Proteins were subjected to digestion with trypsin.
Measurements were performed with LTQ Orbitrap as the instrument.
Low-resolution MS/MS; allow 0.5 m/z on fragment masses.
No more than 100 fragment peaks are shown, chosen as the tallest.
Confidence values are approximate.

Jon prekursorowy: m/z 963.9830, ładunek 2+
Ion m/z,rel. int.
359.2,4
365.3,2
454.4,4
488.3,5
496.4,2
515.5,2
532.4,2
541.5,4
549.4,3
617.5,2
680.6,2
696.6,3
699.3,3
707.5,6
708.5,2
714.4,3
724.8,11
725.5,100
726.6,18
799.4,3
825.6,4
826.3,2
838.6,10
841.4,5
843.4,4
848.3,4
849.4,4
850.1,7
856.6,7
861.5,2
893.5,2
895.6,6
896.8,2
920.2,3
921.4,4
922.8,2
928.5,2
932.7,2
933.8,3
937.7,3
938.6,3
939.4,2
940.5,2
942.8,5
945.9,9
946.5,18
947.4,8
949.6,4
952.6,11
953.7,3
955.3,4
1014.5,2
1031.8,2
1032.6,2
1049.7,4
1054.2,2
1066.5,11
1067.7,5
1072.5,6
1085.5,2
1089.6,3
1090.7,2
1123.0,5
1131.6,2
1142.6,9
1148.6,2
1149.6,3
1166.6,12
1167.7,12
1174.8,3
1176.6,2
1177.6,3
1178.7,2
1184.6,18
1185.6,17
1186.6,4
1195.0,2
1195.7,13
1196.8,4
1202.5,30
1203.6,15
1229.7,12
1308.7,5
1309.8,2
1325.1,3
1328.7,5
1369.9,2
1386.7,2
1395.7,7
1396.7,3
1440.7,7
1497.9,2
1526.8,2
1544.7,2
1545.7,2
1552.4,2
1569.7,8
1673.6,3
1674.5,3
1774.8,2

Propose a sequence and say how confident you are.
VETTTSLENGGLPSSAETK[Label:13C(6)]
P(correct): 99%

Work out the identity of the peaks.
454.4 = y4 | 541.5 = y5 | 725.5 = y7 | 838.6 = y8 | 895.6 = y9 | 952.6 = y10 | 1066.5 = y11 | 1195.7 = y12 | 1308.7 = y13 | 850.1 = y17^2+ | 532.4 = b5 | 861.5 = b8 | 1032.6 = b10 | 1089.6 = b11 | 1202.5 = b12 | 1544.7 = b16 | 707.5 = y7-H2O | 1177.6 = y12-H2O | 714.4 = b7-H2O | 843.4 = b8-H2O | 1072.5 = b11-NH3 | 1184.6 = b12-H2O | 1526.8 = b16-H2O | 708.5 = y7-H2O isotope | 726.6 = y7 isotope | 953.7 = y10 isotope | 1067.7 = y11 isotope | 1090.7 = b11 isotope | 1196.8 = y12 isotope | 1203.6 = b12 isotope | 1309.8 = y13 isotope | 1545.7 = b16 isotope

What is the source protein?
Clustered mitochondria protein homolog (Cluh, Q5SW19), residues 636 to 654.